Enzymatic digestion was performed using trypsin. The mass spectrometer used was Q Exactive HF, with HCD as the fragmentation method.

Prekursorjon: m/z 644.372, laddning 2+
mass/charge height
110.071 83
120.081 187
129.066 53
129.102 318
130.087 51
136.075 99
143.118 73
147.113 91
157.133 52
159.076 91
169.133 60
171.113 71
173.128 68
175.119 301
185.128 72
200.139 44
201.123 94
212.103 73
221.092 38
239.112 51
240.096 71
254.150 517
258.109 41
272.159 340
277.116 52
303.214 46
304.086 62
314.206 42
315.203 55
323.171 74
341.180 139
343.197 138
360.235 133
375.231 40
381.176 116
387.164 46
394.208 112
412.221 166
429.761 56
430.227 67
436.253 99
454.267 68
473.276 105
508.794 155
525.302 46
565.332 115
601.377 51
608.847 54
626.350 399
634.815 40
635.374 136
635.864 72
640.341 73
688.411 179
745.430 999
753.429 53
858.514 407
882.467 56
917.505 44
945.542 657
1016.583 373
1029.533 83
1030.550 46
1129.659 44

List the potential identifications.
- ASLASIGSQIGKR - confident

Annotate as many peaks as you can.
175.12: y1, 303.21: y2, 360.24: y3, 601.38: y5, 688.41: y6, 745.43: y7, 858.51: y8, 429.76: y8 2+, 945.54: y9, 473.28: y9 2+, 1016.58: y10, 508.79: y10 2+, 1129.66: y11, 565.33: y11 2+, 608.85: y12 2+, 159.08: b2, 272.16: b3, 343.20: b4, 430.23: b5, 254.15: b3-H2O, 412.22: b5-H2O, 525.30: b6-H2O, 315.20: a4, 635.86: prec-NH3 2+, 143.12: internal-IG-CO, 157.13: internal-LA-CO, 171.11: internal-IG, 173.13: internal-SL-CO, 185.13: internal-LA, 201.12: internal-SL